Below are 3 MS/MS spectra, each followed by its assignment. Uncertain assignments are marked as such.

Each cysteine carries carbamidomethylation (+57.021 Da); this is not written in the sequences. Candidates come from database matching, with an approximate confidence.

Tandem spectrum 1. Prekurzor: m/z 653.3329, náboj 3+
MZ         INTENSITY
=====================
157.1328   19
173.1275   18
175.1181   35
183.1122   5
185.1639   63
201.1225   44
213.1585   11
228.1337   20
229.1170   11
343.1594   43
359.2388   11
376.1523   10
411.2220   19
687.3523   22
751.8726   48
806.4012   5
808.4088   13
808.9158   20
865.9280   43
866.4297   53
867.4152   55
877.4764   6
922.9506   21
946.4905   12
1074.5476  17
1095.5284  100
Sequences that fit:
#1 LNDLEEALQ[+0.9840]Q[+0.9840]AKEDLAR - 75%
#2 other - 25%
Ions assigned:
* 175.1181 = y1 +R
* 359.2388 = y3 +LA
* 687.3523 = y12^2
* 751.8726 = y13^2 +E
* 808.4088 = y14^2 +L
* 865.9280 = y15^2 +D
* 922.9506 = y16^2 +N
* 228.1337 = b2 +LN
* 343.1594 = b3 +D
* 808.9158 = y14^2+i
* 866.4297 = y15^2+i

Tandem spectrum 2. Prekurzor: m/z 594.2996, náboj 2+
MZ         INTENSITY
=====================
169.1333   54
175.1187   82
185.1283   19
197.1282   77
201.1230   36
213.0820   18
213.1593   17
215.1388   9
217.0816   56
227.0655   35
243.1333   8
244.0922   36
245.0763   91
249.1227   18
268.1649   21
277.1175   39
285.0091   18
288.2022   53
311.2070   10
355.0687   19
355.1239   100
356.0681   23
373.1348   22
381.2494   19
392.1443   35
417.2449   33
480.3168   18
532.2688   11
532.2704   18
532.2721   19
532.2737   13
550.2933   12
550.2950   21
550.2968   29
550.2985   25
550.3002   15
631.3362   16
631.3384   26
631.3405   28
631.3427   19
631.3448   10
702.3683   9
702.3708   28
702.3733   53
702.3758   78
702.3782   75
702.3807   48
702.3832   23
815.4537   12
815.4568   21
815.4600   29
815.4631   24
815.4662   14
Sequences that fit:
#1 Q[+0.9840]N[+0.9840]QIAVDEIR - 65%
#2 Q[+0.9840]NQ[+0.9840]IAVDEIR - 25%
The fragments leave the site open.
Ions assigned, taking the likeliest candidate:
* 175.1187 = y1 +R
* 288.2022 = y2 +I
* 417.2449 = y3 +E
* 532.2721 = y4 +D
* 631.3405 = y5 +V
* 702.3782 = y6 +A
* 815.4631 = y7 +I
* 245.0763 = b2 +Q[+0.9840]N[+0.9840]
* 373.1348 = b3 +Q
* 227.0655 = b2-H2O
* 355.1239 = b3-H2O
* 217.0816 = a2

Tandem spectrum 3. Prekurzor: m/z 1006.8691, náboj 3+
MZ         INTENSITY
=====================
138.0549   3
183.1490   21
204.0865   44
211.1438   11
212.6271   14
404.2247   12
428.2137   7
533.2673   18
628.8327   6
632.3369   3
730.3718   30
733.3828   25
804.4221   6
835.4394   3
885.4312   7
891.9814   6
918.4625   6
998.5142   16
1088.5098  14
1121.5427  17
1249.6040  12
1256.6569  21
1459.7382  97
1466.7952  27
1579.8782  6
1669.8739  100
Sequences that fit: no confident match

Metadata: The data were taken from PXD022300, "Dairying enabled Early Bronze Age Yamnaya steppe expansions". Sampled organism(s): Homo sapiens. Ancient dental calculus from individuals of the western Eurasian steppe, from the Eneolithic to the Late Bronze Age, was analysed by shotgun palaeoproteomics. The aim was to detect dietary milk proteins and their animal source, and to test whether dairying began at the start of the Early Bronze Age. Each run is one individual's calculus extract. The sample was digested using trypsin. Instrument | Q Exactive HF.